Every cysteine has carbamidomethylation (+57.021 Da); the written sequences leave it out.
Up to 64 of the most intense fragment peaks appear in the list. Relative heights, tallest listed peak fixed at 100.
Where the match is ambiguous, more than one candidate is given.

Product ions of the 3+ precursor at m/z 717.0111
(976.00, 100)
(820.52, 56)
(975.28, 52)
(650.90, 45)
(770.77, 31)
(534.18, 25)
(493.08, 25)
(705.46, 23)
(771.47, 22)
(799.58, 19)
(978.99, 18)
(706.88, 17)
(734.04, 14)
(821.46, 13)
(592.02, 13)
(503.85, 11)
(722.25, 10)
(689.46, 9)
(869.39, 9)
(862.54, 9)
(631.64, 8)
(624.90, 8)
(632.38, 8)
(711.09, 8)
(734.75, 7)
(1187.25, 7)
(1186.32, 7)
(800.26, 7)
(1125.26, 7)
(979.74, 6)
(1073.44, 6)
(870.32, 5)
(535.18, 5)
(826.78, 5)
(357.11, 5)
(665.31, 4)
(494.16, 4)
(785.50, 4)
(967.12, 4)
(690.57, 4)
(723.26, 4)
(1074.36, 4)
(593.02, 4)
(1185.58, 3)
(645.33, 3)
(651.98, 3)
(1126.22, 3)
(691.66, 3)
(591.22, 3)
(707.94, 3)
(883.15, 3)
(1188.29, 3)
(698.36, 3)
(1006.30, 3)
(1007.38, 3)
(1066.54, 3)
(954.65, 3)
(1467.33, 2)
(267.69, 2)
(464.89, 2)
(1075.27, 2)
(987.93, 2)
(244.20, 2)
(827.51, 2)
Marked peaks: 534.18 [y4], 267.69 [y4++], 665.31 [y5], 722.25 [y6], 869.39 [y7], 1006.30 [y8], 503.85 [y8++], 624.90 [y10++], 689.46 [y11++], 770.77 [y12++], 820.52 [y13++], 975.28 [y16++], 650.90 [y16+++], 987.93 [b17++], 493.08 [b5-NH3], 591.22 [b6-H2O], 631.64 [b11-H2O++], 705.46 [b12-H2O++], 734.04 [b13-H2O++], 799.58 [b14-H2O++], 978.99 [b17-H2O++], 711.09 [prec-H2O+++], 494.16 [b5-NH3 M+1], 535.18 [y4 M+1], 723.26 [y6 M+1], 870.32 [y7 M+1]
What it could be:
1. QAPNVVYELEHFGMPFDR (confident)
Modified residues: none
Precursor mass error: +0.7 ppm
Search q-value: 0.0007
Neutral mass: 2148.011 Da
Order taken from the database: Q1-A2, P3-V5, L9-E10, P15-D17

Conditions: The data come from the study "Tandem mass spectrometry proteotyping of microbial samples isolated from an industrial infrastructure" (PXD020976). Microbial isolates from water of two industrial radionuclide storage pools were cultured and identified by tandem mass spectrometry proteotyping (phylopeptidomics). Each isolate proteome was analysed to determine its taxonomy, with no experimental comparison between conditions. Protease: trypsin. Recorded on LTQ Orbitrap. MS2 resolution: low (0.5 m/z tolerance).